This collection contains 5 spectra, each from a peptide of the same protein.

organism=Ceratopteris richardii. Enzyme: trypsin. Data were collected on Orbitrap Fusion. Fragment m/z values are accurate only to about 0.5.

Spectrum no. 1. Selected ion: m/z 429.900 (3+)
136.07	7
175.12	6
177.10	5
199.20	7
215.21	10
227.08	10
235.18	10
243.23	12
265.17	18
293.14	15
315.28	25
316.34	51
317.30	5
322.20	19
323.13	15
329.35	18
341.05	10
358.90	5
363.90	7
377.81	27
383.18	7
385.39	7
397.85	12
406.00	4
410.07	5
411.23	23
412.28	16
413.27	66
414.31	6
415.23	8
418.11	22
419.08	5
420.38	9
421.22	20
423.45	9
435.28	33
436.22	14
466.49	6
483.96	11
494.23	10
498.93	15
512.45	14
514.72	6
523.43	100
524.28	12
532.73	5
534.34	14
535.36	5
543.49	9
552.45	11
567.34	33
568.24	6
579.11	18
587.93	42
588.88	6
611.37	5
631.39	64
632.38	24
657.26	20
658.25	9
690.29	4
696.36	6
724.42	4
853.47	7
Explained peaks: y1 = 175.12 | y2 = 322.20 | y3 = 435.28 | y4 = 534.34 | y5 = 631.39 | y5++ = 316.34 | y6++ = 397.85 | y7++ = 466.49 | y8++ = 523.43 | y9++ = 587.93 | b2 = 243.23 | b4 = 494.23 | b5 = 657.26 | b5++ = 329.35 | b6++ = 377.81 | b7 = 853.47 | b8++ = 483.96 | a2 = 215.21 | Y immonium = 136.07 | y4 isotope = 535.36 | y5 isotope = 632.38 | b5 isotope = 658.25
ID: LENHYPVLFR
Confidence: 99%

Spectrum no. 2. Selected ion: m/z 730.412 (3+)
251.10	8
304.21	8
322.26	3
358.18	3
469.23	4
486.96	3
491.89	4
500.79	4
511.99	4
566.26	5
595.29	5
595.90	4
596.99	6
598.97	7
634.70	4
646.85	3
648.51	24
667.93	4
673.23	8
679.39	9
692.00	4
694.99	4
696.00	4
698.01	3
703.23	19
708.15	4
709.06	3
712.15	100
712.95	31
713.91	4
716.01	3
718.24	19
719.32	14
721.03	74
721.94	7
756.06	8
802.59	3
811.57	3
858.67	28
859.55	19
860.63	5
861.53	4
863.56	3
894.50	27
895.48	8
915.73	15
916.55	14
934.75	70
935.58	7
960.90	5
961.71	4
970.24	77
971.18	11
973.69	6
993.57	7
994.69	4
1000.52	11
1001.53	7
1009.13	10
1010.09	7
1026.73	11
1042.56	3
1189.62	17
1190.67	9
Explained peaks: y4 = 469.23 | y9 = 894.50 | y10 = 993.57 | y12 = 1189.62 | y12++ = 595.29 | y15++ = 756.06 | y18++ = 934.75 | y19++ = 970.24 | y20++ = 1026.73 | b2 = 251.10 | b3 = 322.26 | b5 = 566.26 | b6 = 679.39 | b8 = 863.56 | b9 = 1000.52 | b9++ = 500.79 | b11++ = 598.97 | b12++ = 648.51 | b19++ = 973.69 | b3-H2O = 304.21 | y9 isotope = 895.48 | y10 isotope = 994.69 | b9 isotope = 1001.53 | y12 isotope = 1190.67
ID: HLAPFLPSHPVVPTGGIPQPK
Confidence: 99%

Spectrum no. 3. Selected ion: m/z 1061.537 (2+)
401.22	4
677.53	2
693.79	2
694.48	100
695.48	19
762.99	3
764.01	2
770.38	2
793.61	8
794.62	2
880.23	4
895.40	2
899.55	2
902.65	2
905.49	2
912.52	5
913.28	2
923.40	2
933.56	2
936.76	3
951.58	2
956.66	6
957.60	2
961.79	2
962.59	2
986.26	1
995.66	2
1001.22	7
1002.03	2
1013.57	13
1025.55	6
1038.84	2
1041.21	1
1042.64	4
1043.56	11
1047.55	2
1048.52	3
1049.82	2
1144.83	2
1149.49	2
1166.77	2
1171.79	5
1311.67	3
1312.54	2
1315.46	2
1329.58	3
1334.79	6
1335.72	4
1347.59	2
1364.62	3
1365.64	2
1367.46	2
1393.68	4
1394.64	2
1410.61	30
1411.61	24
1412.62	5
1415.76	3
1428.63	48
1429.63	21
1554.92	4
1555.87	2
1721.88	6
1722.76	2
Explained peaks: y3 = 401.22 | y6 = 694.48 | y7 = 793.61 | y8 = 956.66 | y10 = 1171.79 | y11 = 1334.79 | y13 = 1554.92 | y15++ = 880.23 | y16++ = 936.76 | b8 = 951.58 | b11 = 1329.58 | b12 = 1428.63 | b15 = 1721.88 | b7-H2O = 770.38 | b9-NH3 = 1048.52 | b10-NH3 = 1149.49 | b11-H2O = 1311.67 | b12-H2O = 1410.61 | y6 isotope = 695.48 | y7 isotope = 794.62 | y8 isotope = 957.60 | y11 isotope = 1335.72 | b12 isotope = 1429.63 | y13 isotope = 1555.87 | b15 isotope = 1722.76
ID: SYIGM(ox)GYYNTYVPPVILR
Confidence: 99%

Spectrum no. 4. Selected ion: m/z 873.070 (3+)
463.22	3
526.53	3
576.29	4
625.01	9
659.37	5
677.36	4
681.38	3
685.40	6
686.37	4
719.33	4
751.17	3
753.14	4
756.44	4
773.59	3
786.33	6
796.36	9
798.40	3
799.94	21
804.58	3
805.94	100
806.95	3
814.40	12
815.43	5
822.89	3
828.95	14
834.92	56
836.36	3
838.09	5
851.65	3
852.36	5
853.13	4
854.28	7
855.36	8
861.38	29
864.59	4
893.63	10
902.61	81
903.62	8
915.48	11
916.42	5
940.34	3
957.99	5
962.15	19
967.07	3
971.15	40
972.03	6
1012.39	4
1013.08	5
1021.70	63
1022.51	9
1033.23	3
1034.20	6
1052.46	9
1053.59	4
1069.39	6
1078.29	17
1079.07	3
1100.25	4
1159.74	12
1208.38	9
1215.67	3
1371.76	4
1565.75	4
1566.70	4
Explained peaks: y5 = 685.40 | y7 = 915.48 | y8 = 1052.46 | y9 = 1215.67 | y12++ = 804.58 | y15++ = 971.15 | y16++ = 1021.70 | y17++ = 1078.29 | y18++ = 1159.74 | y19++ = 1208.38 | y19+++ = 805.94 | y20+++ = 834.92 | b4 = 463.22 | b5 = 576.29 | b6 = 677.36 | b13 = 1565.75 | b16++ = 967.07 | b18++ = 1100.25 | y15-H2O++ = 962.15 | y19-H2O+++ = 799.94 | y20-H2O+++ = 828.95 | b6-H2O = 659.37 | b7-H2O or y6-H2O = 796.36 | y6 or b7 = 814.40 | y14++ or b15++ = 902.61 | y7 isotope = 916.42 | y8 isotope = 1053.59 | b13 isotope = 1566.70
ID: DSPYLTHPVFNMYHTEHEMLR
Confidence: 99%

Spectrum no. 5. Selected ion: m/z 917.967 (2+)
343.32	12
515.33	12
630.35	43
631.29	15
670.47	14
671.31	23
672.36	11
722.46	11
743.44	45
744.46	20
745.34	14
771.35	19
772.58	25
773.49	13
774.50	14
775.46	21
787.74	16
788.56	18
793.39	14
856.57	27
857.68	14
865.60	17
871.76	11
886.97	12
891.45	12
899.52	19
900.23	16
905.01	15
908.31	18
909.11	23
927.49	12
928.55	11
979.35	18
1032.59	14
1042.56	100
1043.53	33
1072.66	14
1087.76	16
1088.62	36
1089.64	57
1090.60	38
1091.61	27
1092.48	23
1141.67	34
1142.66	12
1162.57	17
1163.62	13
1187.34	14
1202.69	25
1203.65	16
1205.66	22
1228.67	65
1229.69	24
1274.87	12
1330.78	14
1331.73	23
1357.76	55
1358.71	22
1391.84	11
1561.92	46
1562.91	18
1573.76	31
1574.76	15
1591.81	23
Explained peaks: y3 = 343.32 | y5 = 515.33 | y6 = 630.35 | y7 = 743.44 | y8 = 856.57 | y9 = 927.49 | y10 = 1042.56 | y11 = 1141.67 | y12 = 1228.67 | y13 = 1357.76 | y15 = 1561.92 | b7 = 793.39 | b8 = 908.31 | b9 = 979.35 | b11 = 1205.66 | b15 = 1591.81 | b7-H2O = 775.46 | b15-H2O = 1573.76 | parent-H2O++ = 909.11 | y6 isotope = 631.29 | y7 isotope = 744.46 | y8 isotope = 857.68 | y10 isotope = 1043.53 | y11 isotope = 1142.66 | y12 isotope = 1229.69 | y13 isotope = 1358.71 | y15 isotope = 1562.91 | b15-H2O isotope = 1574.76
ID: LC(cam)GFESVDALIDATVPK
Confidence: 99%

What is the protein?
Glycine cleavage system P protein (KP509_33G048300, A0A8T2QQG9).

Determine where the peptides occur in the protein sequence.
LCGFESVDALIDATVPK (90-106), SYIGMGYYNTYVPPVILR (143-160), DSPYLTHPVFNMYHTEHEMLR (529-549), HLAPFLPSHPVVPTGGIPQPK (788-808), LENHYPVLFR (861-870).

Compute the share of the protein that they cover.
The covered part amounts to 87 of 1032 residues (8%).